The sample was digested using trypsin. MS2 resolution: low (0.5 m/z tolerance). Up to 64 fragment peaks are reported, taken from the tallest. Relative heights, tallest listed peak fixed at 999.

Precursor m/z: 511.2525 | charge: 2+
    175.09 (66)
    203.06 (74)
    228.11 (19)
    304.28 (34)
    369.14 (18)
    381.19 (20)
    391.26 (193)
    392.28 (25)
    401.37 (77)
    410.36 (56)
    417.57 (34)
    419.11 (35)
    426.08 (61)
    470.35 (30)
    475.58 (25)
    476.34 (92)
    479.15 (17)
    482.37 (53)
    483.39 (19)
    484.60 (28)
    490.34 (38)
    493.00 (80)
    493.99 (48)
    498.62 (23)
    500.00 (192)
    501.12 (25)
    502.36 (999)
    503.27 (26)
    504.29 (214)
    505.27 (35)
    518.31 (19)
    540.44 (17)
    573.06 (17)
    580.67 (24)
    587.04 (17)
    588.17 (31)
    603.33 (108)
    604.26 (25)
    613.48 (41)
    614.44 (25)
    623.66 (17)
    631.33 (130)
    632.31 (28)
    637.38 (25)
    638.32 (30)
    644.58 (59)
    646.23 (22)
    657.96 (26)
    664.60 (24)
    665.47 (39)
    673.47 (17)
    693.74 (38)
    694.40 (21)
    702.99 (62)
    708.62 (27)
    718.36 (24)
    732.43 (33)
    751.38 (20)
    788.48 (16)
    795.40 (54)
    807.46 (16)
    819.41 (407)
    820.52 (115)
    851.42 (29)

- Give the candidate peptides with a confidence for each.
  * AMSEVLSER 99%

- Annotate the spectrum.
  precursor-H2O++ = 502.36, y7 = 819.41, y4 = 504.29, y3 = 391.26, b6 = 631.33, y7 M+1 = 820.52, y5 = 603.33, b2 = 203.06, b4 = 419.11, y4 M+1 = 505.27, y2 = 304.28, y6 = 732.43, b6 M+1 = 632.31, y3 M+1 = 392.28, y5 M+1 = 604.26, b7 = 718.36

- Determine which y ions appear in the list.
  y2, y3, y4, y5, y6 and y7.

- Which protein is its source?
  Mechanosensory protein 2 (CGI_10014244, K1QR58), residues 159 to 167 (other genes whose proteins hold it: 6).

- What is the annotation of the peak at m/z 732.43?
  The signal at m/z 732.43 is annotated y6: the last 6 residues (EVLSER), charge 1+.

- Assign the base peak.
  The ion precursor-H2O++ accounts for m/z 502.36: the whole peptide after loss of water.